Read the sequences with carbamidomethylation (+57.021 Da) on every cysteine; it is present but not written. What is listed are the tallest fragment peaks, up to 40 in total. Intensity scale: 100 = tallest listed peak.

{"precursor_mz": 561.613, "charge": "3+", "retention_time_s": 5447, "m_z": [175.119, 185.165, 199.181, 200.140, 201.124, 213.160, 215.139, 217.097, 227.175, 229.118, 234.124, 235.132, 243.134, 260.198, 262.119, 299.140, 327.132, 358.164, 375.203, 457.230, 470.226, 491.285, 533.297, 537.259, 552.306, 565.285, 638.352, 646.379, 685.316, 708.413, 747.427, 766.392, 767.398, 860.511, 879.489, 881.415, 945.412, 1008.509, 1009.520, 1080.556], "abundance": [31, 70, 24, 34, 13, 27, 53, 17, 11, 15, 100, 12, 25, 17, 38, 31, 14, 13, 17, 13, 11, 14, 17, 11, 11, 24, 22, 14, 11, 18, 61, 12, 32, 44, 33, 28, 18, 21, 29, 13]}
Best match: VLYYAKDFDVFM[Oxidation]R 0.75; alternatively another sequence or form 0.25
Precursor neutral mass: 1681.817 Da
Explained peaks: 175.119 is y(1), 945.412 is y(7), 537.259 is y(8)²⁺, 213.160 is b(2), 766.392 is y(6)-CH4SO, 881.415 is y(7)-CH4SO, 185.165 is a(2)

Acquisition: Species: Bombyx mori. Recorded for this sample: material: whole animal; time: pupa, day 3 post-pupation; stage: pupa. Proteins were cut into peptides with trypsin. The peptide ions were fragmented by HCD; the mass spectrometer was Orbitrap Exploris 480.